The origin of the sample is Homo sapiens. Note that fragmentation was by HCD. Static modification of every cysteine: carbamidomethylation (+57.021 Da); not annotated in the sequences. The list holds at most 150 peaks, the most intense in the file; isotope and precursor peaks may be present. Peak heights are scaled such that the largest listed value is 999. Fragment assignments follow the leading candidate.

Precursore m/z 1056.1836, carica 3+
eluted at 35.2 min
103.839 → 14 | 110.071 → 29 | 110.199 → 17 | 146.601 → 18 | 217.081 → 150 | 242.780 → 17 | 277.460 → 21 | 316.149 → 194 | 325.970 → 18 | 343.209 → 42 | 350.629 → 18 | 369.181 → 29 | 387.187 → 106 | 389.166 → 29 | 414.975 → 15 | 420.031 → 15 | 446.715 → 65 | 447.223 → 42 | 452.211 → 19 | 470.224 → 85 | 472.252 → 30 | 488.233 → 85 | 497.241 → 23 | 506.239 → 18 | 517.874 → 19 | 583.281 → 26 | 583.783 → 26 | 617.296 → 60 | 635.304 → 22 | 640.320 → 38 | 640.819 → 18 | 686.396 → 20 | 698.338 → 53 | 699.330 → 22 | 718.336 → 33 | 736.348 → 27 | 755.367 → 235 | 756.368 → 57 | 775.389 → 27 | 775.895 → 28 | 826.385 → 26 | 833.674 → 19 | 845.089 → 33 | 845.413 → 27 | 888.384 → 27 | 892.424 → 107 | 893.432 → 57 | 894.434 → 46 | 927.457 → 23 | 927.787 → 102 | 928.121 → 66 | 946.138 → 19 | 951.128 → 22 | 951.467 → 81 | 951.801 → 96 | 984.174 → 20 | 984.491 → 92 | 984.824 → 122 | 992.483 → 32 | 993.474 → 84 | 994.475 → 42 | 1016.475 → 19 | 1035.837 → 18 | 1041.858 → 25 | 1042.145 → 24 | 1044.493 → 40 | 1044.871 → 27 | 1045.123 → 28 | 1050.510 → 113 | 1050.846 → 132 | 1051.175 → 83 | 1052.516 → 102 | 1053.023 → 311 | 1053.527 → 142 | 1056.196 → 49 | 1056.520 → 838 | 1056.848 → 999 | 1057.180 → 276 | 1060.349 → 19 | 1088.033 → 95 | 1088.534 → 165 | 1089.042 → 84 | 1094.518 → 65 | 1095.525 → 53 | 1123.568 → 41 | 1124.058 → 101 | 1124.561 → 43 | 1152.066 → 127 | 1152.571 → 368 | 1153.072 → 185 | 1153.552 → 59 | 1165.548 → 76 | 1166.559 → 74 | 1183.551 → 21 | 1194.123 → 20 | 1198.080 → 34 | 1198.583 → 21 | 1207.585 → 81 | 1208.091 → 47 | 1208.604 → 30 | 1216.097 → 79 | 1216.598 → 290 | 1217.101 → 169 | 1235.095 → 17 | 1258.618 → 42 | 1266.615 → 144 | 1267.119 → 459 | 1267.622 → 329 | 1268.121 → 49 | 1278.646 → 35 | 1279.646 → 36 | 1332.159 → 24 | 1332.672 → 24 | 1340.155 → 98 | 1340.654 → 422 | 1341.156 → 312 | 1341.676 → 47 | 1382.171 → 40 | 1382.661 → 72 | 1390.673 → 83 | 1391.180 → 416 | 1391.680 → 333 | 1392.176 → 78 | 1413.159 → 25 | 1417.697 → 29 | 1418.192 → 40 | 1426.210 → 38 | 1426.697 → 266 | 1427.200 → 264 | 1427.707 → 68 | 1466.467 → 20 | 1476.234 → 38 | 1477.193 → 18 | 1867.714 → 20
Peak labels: 343.209: y3, 472.252: y4, 698.338: y6, 755.367: y7, 892.424: y8, 446.715: y8++, 993.474: y9, 497.241: y9++, 1094.518: y10, 1165.548: y11, 583.281: y11++, 1278.646: y12, 775.389: y15++, 1052.516: y20++, 1088.033: y21++, 1123.568: y22++, 1152.066: y23++, 1216.097: y24++, 1266.615: y25++, 1340.155: y26++, 1390.673: y27++, 1426.210: y28++, 951.128: y28+++, 217.081: b2, 316.149: b3, 387.187: b4, 488.233: b5, 635.304: b6, 736.348: b7, 992.483: b10, 1235.095: b25++, 1207.585: y24-NH3++, 1382.171: y27-NH3++, 1417.697: y28-NH3++, 369.181: b4-H2O, 470.224: b5-H2O, 617.296: b6-H2O, 718.336: b7-H2O, 1198.080: b24-NH3++, 1050.510: prec-NH3+++, 110.071: imm. H, 583.783: y11++ isotope, 756.368: y7 isotope, 775.895: y15++ isotope, 893.432: y8 isotope, 894.434: y8 2nd isotope, 994.475: y9 isotope, 1050.846: prec-NH3+++ isotope, 1051.175: prec-NH3+++ 2nd isotope, 1088.534: y21++ isotope, 1089.042: y21++ 2nd isotope, 1095.525: y10 isotope, 1166.559: y11 isotope, 1198.583: b24-NH3++ isotope, 1208.091: y24-NH3++ isotope, 1279.646: y12 isotope, 1382.661: y27-NH3++ isotope, 1418.192: y28-NH3++ isotope
Assignment: TDVATFTQGAAPGREDTGLLATTHGPEEAPR
How sure: near certain
PTMs: none | Molecular formula: C134H212N40O49 | Calculated mass: 3165.5327 Da | Precursor error: -1.2 ppm | Share of listed intensity explained: 32% | Cleavages seen: 20 of 30 | Protein: Perilipin-4 (PLIN4, Q96Q06) | Organism: Homo sapiens | Observed mass: 3165.529 Da